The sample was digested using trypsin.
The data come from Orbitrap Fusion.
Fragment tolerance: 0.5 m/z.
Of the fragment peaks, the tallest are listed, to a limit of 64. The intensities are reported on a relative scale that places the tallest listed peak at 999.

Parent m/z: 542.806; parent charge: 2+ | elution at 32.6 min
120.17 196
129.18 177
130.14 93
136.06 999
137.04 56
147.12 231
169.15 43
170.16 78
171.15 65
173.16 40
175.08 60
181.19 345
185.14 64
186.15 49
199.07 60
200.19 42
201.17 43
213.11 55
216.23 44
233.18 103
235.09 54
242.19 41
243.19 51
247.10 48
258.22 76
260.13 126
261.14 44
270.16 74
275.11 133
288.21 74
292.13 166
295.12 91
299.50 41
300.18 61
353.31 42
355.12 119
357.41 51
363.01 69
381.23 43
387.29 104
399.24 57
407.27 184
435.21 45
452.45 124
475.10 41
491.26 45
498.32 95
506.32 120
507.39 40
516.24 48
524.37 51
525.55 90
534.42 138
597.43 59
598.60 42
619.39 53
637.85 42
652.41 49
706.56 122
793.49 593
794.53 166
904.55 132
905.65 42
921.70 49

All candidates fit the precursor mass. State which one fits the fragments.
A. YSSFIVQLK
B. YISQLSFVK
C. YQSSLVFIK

YQSSLVFIK, candidate C. Matched ions (b and y): 4 for A, 2 for B and 10 for C.

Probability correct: 0.99
Peaks accounted for: 147.12 y1+, 260.13 y2+, 407.27 y3+, 506.32 y4+, 619.39 y5+, 706.56 y6+, 793.49 y7+, 292.13 b2+, 129.18 y1-H2O+, 242.19 y2-H2O+, 243.19 y2-NH3+, 904.55 y8-NH3+, 452.45 y8-H2O++, 275.11 b2-NH3+, 120.17 F immonium, 507.39 y4+ isotope, 794.53 y7+ isotope, 905.65 y8-NH3+ isotope